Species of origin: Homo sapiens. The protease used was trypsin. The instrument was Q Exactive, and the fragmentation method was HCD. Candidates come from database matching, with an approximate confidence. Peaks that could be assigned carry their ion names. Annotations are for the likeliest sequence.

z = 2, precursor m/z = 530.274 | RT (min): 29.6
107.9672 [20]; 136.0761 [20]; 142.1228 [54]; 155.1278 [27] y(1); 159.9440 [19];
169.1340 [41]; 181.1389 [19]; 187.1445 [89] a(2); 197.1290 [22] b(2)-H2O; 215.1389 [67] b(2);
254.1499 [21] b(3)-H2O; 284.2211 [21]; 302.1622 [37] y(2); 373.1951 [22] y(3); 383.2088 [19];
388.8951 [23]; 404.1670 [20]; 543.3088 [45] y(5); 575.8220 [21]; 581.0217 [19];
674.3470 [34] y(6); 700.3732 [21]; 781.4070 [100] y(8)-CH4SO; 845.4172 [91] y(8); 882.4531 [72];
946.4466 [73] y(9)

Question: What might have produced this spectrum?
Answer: ITGNMGLAM[+15.9949]K[+8.0142]
P(correct): 0.99

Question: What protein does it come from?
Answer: Sterol carrier protein 2 (SCP2, P22307), residues 525 to 534.